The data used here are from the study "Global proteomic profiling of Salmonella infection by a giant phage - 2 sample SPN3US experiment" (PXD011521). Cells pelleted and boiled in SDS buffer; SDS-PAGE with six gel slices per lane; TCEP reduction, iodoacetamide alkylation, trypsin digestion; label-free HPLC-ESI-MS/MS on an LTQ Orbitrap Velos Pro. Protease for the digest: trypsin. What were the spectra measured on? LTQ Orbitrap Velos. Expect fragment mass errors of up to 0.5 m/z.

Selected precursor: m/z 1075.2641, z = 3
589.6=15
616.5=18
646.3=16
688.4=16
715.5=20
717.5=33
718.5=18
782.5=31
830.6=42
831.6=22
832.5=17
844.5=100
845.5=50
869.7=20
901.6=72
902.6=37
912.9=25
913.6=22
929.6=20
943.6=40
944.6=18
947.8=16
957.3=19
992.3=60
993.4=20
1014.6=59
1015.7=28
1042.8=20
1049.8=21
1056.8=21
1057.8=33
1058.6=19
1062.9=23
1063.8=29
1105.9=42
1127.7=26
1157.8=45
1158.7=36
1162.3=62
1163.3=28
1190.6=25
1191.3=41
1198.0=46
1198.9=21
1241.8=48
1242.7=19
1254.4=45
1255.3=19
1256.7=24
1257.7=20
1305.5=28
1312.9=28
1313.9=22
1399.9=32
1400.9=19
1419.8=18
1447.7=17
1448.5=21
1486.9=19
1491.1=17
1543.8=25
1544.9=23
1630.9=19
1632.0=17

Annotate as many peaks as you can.
844.5 -> b8; 901.6 -> y9; 1162.3 -> b23²⁺; 992.3 -> b20²⁺; 1014.6 -> y10; 845.5 -> b8+i; 1241.8 -> y12; 1198.0 -> b24²⁺; 1254.4 -> b25²⁺; 830.6 -> y8; 1105.9 -> b22²⁺; 902.6 -> y9+i; 717.5 -> y7; 1399.9 -> y14; 1312.9 -> y13; 1015.7 -> y10+i; 1127.7 -> y11; 1543.8 -> y16; 1190.6 -> y24²⁺; 1544.9 -> y16+i; 831.6 -> y8+i; 1313.9 -> y13+i; 869.7 -> b17²⁺; 1242.7 -> y12+i; 1630.9 -> y17; 1400.9 -> y14+i; 1486.9 -> y15; 616.5 -> y6; 718.5 -> y7+i; 1632.0 -> y17+i; 1491.1 -> b30²⁺; 1447.7 -> b29²⁺; 688.4 -> b6; 947.8 -> b19-H2O²⁺; 589.6 -> b11²⁺

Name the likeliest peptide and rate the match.
KLGEFIGVPHVLTTTSGSSANLLALTALTSPK - almost certain, 99%